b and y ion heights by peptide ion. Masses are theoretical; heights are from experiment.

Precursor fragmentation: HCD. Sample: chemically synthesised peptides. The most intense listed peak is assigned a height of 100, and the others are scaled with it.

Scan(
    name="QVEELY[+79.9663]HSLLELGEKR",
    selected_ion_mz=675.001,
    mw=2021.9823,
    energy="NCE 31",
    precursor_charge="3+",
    mz_values=np.array([175.119,228.134,301.685,303.214,366.206,422.748,489.278,522.806,591.336,602.362,712.850,731.405,769.392,833.914,844.489,898.435,947.969,1044.605,1181.664]),
    intensity_values=np.array([35,27,28,49,7,21,94,12,36,82,61,98,68,39,80,100,23,32,6]),
    assignment=["y1","b2","y5++","y2","y6++","y7++","y4","y9++","y10++","y5","y11++","y6","y12++","y13++","y7","y14++","y15++","y9","y10"]
)

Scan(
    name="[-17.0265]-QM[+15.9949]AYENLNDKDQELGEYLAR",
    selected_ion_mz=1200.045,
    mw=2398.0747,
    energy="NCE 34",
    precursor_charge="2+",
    mz_values=np.array([175.119,246.156,259.075,330.112,359.240,493.175,522.303,622.218,651.346,661.341,708.367,718.854,736.261,775.876,821.452,832.418,849.345,889.439,950.494,953.961,1035.492,1071.011,1078.553,1193.580,1321.675,1436.702,1550.745,1663.829,1777.871,1906.914]),
    intensity_values=np.array([28,21,36,100,17,31,39,10,9,7,56,3,3,7,42,7,10,9,24,7,5,3,52,47,30,22,36,13,8,4]),
    assignment=["y1","y2","b2","b3","y3","b4","y4","b5","y5","y11++","y6","y12++","b6","y13++","y7","y14++","b7","y15++","y8","y16++","y17++","y18++","y9","y10","y11","y12","y13","y14","y15","y16"]
)

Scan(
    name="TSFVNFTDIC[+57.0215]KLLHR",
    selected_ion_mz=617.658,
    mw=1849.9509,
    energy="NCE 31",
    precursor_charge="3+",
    mz_values=np.array([175.119,189.087,312.178,336.155,425.262,435.224,538.346,708.874,758.409,831.943,875.459]),
    intensity_values=np.array([13,19,11,12,8,3,4,100,67,52,15]),
    assignment=["y1","b2","y2","b3","y3","b4","y4","y11++","y12++","y13++","y14++"]
)

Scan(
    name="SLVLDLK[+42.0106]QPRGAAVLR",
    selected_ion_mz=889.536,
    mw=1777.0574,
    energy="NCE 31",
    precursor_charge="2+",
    mz_values=np.array([175.119,201.123,288.203,300.192,387.271,413.276,420.264,458.309,484.293,528.303,569.346,586.367,625.888,641.387,683.402,739.944,789.478,811.492,839.521,939.551,1192.705,1320.763,1391.801,1490.869,1603.953]),
    intensity_values=np.array([23,12,2,14,1,1,2,1,1,6,3,6,100,2,5,3,4,3,4,1,2,1,2,4,10]),
    assignment=["y1","b2","y2","b3","y3","b4","y8++","y4","y9++","b5","y10++","y6","y11++","b6","y12++","y13++","y14++","b7","y8","b8","b10","b12","b13","b14","b15"]
)

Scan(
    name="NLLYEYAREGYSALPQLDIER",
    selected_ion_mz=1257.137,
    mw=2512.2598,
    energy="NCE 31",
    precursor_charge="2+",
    mz_values=np.array([175.119,417.246,870.468,940.979,1361.706,1643.806]),
    intensity_values=np.array([40,100,40,40,20,20]),
    assignment=["y1","y3","y7","y16++","y12","b14"]
)